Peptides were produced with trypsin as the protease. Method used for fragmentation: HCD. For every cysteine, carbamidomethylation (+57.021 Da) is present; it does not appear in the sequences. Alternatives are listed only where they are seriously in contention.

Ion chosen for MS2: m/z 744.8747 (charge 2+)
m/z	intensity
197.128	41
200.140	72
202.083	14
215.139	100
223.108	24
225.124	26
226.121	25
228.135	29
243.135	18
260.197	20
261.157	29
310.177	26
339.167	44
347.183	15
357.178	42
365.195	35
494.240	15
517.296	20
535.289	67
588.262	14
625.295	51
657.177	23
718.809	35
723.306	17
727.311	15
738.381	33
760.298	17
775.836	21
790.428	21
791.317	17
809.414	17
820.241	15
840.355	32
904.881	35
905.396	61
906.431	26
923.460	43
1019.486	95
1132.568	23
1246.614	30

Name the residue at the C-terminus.
Lysine, symbol K.

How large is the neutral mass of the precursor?
1487.735 Da = 2 × (m/z − 1.00728).

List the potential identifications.
EININDCIQEIK
Probability correct: 0.99
Runners-up: n/a

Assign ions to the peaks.
| m/z | ion |
|---|---|
| 215.139 | a2 |
| 1019.486 | y8 |
| 339.167 | b3-H2O |
| 357.178 | b3 |
| 1246.614 | y10 |
| 225.124 | b2-H2O |
| 1132.568 | y9 |
| 517.296 | y4 |
| 260.197 | y2 |
| 243.135 | b2 |
Further peaks fit a co-eluting peptide: NIHEGGDVHTDFNNEEMINAISNYNK (4+, m/z 744.59): b2 228.135, y2 261.157, b3 365.195, b4 494.240, y5 625.295, b7 723.306, y6 738.381, y7 809.414, y8 923.460